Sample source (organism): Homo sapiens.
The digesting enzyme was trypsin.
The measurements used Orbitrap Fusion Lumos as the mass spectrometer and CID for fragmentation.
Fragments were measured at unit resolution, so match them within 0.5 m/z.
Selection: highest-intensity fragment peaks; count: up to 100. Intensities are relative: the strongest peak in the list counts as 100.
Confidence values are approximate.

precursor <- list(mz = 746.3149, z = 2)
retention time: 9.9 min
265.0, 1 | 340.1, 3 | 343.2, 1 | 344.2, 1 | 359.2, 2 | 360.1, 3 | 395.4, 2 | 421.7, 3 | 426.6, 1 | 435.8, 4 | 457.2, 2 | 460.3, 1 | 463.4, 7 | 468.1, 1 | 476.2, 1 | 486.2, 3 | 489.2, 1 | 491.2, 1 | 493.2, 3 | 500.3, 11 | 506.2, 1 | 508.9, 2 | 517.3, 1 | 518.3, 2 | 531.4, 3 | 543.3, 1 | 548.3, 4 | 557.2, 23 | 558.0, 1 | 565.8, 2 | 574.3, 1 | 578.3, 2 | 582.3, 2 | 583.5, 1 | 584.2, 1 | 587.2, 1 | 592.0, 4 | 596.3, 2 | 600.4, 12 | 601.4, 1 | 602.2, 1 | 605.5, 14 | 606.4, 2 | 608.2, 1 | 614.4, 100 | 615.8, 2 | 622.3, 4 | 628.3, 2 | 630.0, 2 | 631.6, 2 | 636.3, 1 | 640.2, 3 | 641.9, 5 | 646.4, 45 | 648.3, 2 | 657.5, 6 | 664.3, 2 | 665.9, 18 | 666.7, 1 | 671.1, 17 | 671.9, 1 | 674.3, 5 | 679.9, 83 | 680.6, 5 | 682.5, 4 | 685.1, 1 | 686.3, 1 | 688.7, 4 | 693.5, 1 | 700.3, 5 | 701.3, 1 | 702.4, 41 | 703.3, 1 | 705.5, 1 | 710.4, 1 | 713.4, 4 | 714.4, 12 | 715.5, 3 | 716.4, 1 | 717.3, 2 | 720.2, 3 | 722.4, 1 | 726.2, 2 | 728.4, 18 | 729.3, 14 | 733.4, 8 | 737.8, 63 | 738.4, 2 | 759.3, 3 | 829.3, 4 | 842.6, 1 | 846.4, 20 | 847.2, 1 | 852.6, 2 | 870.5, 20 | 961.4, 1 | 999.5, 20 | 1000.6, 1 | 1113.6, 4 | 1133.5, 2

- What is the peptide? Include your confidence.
  1) [TMT6plex]-ETADSHENNMD, probability 99%

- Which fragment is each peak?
  614.4 (b9^2) | 679.9 (b10^2) | 737.8 (precursor-H2O^2) | 646.4 (b4) | 557.2 (b8^2) | 870.5 (b6) | 846.4 (y7) | 999.5 (b7) | 500.3 (b7^2) | 733.4 (b5) | 829.3 (y7-NH3) | 1113.6 (b8) | 622.3 (y5) | 531.4 (b3) | 759.3 (y6) | 493.2 (y4) | 1000.6 (b7 iso1) | 847.2 (y7 iso1)

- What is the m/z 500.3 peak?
  m/z: 500.3 | Ion: b7^2 | Description: the first 7 residues (ETADSHE), charge 2+

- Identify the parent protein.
  Zinc finger protein Helios (IKZF2, Q9UKS7), residues 371 to 381.

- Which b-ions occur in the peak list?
  b3, b4, b5, b6, b7, b8, b9 and b10.

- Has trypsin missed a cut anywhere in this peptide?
  Zero missed sites.